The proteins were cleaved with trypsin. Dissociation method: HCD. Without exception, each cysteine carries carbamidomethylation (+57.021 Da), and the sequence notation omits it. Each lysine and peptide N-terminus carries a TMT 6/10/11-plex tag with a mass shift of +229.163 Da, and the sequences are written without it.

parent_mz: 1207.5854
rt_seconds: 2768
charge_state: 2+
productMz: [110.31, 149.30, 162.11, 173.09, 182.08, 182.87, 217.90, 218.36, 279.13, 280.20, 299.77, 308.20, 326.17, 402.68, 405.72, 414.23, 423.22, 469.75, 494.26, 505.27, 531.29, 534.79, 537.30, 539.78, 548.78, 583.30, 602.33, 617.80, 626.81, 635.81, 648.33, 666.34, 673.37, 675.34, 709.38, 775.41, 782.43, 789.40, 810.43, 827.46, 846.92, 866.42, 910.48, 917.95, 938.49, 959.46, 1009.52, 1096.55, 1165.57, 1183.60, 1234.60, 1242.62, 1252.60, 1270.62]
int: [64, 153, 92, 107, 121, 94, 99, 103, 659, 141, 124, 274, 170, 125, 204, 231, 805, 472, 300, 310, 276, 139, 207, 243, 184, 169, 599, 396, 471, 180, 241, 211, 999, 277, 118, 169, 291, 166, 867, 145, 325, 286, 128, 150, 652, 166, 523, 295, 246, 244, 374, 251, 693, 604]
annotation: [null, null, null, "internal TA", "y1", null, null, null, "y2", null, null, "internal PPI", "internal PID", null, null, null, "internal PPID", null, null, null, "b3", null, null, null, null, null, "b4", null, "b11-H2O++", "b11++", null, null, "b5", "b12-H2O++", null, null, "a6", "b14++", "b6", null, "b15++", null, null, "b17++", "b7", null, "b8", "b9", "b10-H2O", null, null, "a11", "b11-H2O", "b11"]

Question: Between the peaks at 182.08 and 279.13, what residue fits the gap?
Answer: Between the peaks lies a gap of 97.05, matching proline (P), for which the residue mass is 97.05.

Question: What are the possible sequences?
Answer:
1. ETAAAHQASSSPPIDAATAEPY (0.99)